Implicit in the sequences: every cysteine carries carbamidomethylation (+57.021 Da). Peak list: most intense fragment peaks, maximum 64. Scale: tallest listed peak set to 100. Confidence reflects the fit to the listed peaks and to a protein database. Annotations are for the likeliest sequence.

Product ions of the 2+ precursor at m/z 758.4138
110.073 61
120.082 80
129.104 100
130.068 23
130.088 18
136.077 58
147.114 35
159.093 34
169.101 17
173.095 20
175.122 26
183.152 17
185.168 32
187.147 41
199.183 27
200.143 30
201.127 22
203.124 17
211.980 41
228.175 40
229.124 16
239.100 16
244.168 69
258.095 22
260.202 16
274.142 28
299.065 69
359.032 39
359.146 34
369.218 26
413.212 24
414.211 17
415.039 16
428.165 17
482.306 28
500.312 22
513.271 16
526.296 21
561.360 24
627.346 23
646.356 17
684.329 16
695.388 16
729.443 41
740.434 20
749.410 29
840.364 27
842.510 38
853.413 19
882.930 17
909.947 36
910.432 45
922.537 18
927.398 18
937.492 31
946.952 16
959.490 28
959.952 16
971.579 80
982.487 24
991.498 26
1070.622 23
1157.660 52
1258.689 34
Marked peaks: y1 at 175.12, y6 at 729.44, y7 at 842.51, y8 at 971.58, y9 at 1070.62, y10 at 1157.66, b2 at 258.10, b4-H2O at 428.17, parent-H2O(2+) at 749.41, imm W at 159.09
Putative IDs:
1) CPTSVELWLALAR	99%
Elemental formula: C68H110N18O19S | Precursor error: +14.2 ppm | Matched intensity: 18% | Backbone bonds with an ion: 7 of 12 | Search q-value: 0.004 | Protein match: Pre-mRNA-processing factor 6 (PRPF6, O94906) | Residues: 430-442 | Species: Homo sapiens | Cleavage: one end was not made by the enzyme

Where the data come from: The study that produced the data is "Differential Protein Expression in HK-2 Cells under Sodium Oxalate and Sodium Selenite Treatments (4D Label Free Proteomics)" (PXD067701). Source organism: Homo sapiens. Urea lysis, FASP trypsin digestion; nanoLC (EASY nLC 1200, 30 cm C18, 150 min gradient) on Q Exactive HF-X, data-dependent acquisition, HCD top 60. Sample conditions: strain: HK-2; material: cells; treatment: sodium oxalate. Cleaved with trypsin. Peptide fragmentation: HCD.